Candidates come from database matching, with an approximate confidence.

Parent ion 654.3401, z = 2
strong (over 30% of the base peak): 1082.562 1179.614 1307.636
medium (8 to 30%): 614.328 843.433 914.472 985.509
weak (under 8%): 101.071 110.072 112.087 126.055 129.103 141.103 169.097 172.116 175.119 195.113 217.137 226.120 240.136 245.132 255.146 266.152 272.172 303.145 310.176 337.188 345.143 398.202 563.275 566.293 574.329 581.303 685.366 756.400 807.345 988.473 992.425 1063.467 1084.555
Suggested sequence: GAPPAASAAPSSAPR, 99%
Mods: none; Chemical formula: C55H90N18O19; Monoisotopic mass: 1306.6630 Da; Precursor mass error: +2.1 ppm; Bonds covered: 10 of 14; Source protein: Class I SAM-dependent methyltransferase (SRIMR7_25315, A0ABY3Z659); Protein positions: 264-278; Species: Streptomyces rimosus; Order not fixed by the main ion series: G1-A2, P10-A13
Peak identities: a2 = 101.071; imm R-NH3 = 112.087; AP-CO internal = 141.103; AP internal = 169.097; y1 = 175.119; PP internal = 195.113; b3 = 226.120; PAA internal = 240.136; y2-NH3 = 255.146; APP internal = 266.152; y2 = 272.172; APPA internal = 337.188; PAASA internal = 398.202; y13-H2O++ = 581.303; y6 = 614.328; y7 = 685.366; y8 = 756.400; y9 = 843.433; y10 = 914.472; y11 = 985.509; y12 = 1082.562; y13 = 1179.614

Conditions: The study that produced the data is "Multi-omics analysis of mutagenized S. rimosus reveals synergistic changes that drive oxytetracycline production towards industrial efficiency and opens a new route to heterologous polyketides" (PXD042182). Sample from Streptomyces rimosus subsp. rimosus. Sample details: material: cells. Digestion of the proteins employed trypsin. Recorded on Q Exactive HF. Fragments with a clear isotope pattern were recalculated as singly charged ions.